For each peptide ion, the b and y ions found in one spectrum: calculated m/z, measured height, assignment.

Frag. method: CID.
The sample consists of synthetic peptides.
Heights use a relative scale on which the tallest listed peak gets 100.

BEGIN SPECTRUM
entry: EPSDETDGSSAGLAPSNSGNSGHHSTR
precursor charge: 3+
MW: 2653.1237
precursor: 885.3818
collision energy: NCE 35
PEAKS
1408.631 [1] <y14>
1337.594 [2] <y13>
1317.544 [2] <b14>
1246.507 [1] <b13>
1240.541 [1] <y12>
1240.513 [1] <b26 2+>
1214.521 [1] <y25 2+>
1189.989 [1] <b25 2+>
1171.005 [2] <y24 2+>
1153.509 [1] <y11>
1146.473 [1] <b24 2+>
1133.423 [1] <b12>
1077.944 [1] <b23 2+>
1076.401 [1] <b11>
1048.971 [31] <y22 2+>
1005.364 [1] <b10>
998.447 [26] <y21 2+>
952.434 [1] <y9>
940.933 [34] <y20 2+>
918.332 [1] <b9>
912.423 [5] <y19 2+>
895.413 [1] <y8>
868.907 [13] <y18 2+>
831.300 [1] <b8>
825.391 [11] <y17 2+>
789.872 [29] <y16 2+>
781.370 [5] <y7>
774.279 [1] <b7>
761.361 [5] <y15 2+>
704.819 [61] <y14 2+>
694.338 [1] <y6>
669.301 [100] <y13 2+>
659.252 [2] <b6>
637.316 [1] <y5>
620.774 [1] <y12 2+>
577.258 [3] <y11 2+>
558.204 [1] <b5>
520.237 [2] <y10 2+>
500.258 [2] <y4>
476.721 [2] <y9 2+>
448.210 [1] <y8 2+>
429.162 [1] <b4>
391.189 [1] <y7 2+>
363.199 [1] <y3>
347.673 [1] <y6 2+>
319.162 [1] <y5 2+>
314.135 [1] <b3>
276.167 [1] <y2>
END SPECTRUM

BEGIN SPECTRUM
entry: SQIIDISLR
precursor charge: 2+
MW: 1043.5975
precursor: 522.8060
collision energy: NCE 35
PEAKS
870.493 [3] <b8>
829.514 [95] <y7>
757.409 [5] <b7>
716.430 [100] <y6>
670.377 [10] <b6>
603.346 [58] <y5>
557.293 [8] <b5>
488.319 [14] <y4>
479.290 [2] <y8 2+>
442.266 [22] <b4>
415.261 [4] <y7 2+>
375.235 [24] <y3>
329.182 [54] <b3>
302.177 [1] <y5 2+>
288.203 [9] <y2>
216.098 [73] <b2>
175.119 [5] <y1>
END SPECTRUM

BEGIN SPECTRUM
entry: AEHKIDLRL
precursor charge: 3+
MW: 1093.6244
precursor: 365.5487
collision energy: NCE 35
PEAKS
807.436 [1] <b7>
757.493 [1] <y6>
694.352 [1] <b6>
629.398 [5] <y5>
579.325 [1] <b5>
516.314 [10] <y4>
512.301 [8] <y8 2+>
466.241 [3] <b4>
447.780 [100] <y7 2+>
404.222 [1] <b7 2+>
401.287 [18] <y3>
379.250 [8] <y6 2+>
347.680 [11] <b6 2+>
338.146 [3] <b3>
315.203 [2] <y5 2+>
290.166 [5] <b5 2+>
288.203 [3] <y2>
258.661 [1] <y4 2+>
233.624 [1] <b4 2+>
201.147 [12] <y3 2+>
201.087 [12] <b2>
132.102 [2] <y1>
END SPECTRUM

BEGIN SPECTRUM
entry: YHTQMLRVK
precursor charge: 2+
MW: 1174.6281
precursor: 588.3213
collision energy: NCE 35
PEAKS
1029.530 [12] <b8>
1012.572 [2] <y8>
930.461 [8] <b7>
875.513 [100] <y7>
774.465 [43] <y6>
774.360 [43] <b6>
661.276 [5] <b5>
646.407 [15] <y5>
530.236 [5] <b4>
515.366 [50] <y4>
515.269 [50] <b8 2+>
506.790 [30] <y8 2+>
465.734 [11] <b7 2+>
438.260 [4] <y7 2+>
402.282 [26] <y3>
402.177 [26] <b3>
331.142 [1] <b5 2+>
301.130 [90] <b2>
265.622 [1] <b4 2+>
258.187 [1] <y4 2+>
246.181 [2] <y2>
END SPECTRUM

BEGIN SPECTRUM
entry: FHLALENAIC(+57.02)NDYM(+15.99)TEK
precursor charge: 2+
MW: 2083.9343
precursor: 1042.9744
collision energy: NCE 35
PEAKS
1938.836 [2] <b16>
1809.793 [3] <b15>
1800.814 [26] <y15>
1708.746 [11] <b14>
1687.730 [26] <y14>
1616.693 [22] <y13>
1561.710 [13] <b13>
1503.609 [38] <y12>
1398.647 [29] <b12>
1374.566 [50] <y11>
1283.620 [12] <b11>
1260.524 [23] <y10>
1189.486 [48] <y9>
1169.577 [23] <b10>
1076.402 [85] <y8>
1009.547 [100] <b9>
969.922 [23] <b16 2+>
916.372 [22] <y7>
900.911 [12] <y15 2+>
896.462 [62] <b8>
854.877 [3] <b14 2+>
844.369 [1] <y14 2+>
825.425 [22] <b7>
802.329 [13] <y6>
781.359 [2] <b13 2+>
752.308 [2] <y12 2+>
711.382 [36] <b6>
687.302 [28] <y5>
642.314 [1] <b11 2+>
630.765 [1] <y10 2+>
595.247 [2] <y9 2+>
585.292 [1] <b10 2+>
582.340 [27] <b5>
538.705 [2] <y8 2+>
524.238 [10] <y4>
505.277 [1] <b9 2+>
469.256 [13] <b4>
398.219 [25] <b3>
377.203 [6] <y3>
END SPECTRUM

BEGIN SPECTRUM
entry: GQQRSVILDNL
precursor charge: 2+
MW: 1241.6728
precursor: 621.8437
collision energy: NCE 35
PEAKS
1111.585 [1] <b10>
1057.600 [4] <y9>
997.543 [31] <b9>
929.541 [2] <y8>
882.516 [75] <b8>
773.440 [3] <y7>
769.432 [99] <b7>
686.408 [3] <y6>
656.347 [35] <b6>
593.333 [2] <y10 2+>
587.340 [30] <y5>
557.279 [18] <b5>
556.296 [100] <b10 2+>
529.304 [3] <y9 2+>
499.275 [10] <b9 2+>
474.256 [56] <y4>
470.247 [6] <b4>
465.274 [1] <y8 2+>
441.761 [9] <b8 2+>
385.219 [3] <b7 2+>
361.172 [26] <y3>
314.146 [1] <b3>
279.143 [1] <b5 2+>
246.145 [17] <y2>
186.087 [1] <b2>
END SPECTRUM

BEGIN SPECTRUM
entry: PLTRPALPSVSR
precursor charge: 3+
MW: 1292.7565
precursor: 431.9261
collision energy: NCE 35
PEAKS
933.552 [1] <b9>
846.520 [1] <b8>
826.478 [1] <y8>
749.467 [36] <b7>
729.425 [1] <y7>
658.388 [3] <y6>
636.383 [14] <b6>
598.859 [73] <y11 2+>
565.346 [1] <b5>
560.330 [4] <b11 2+>
545.304 [69] <y5>
542.317 [95] <y10 2+>
516.814 [8] <b10 2+>
491.793 [7] <y9 2+>
468.293 [10] <b4>
467.279 [6] <b9 2+>
448.251 [26] <y4>
423.763 [42] <b8 2+>
375.237 [91] <b7 2+>
365.216 [2] <y7 2+>
361.219 [42] <y3>
329.698 [14] <y6 2+>
318.695 [14] <b6 2+>
312.192 [5] <b3>
283.176 [3] <b5 2+>
273.156 [100] <y5 2+>
262.151 [5] <y2>
234.650 [2] <b4 2+>
224.629 [1] <y4 2+>
211.144 [14] <b2>
181.113 [1] <y3 2+>
175.119 [9] <y1>
END SPECTRUM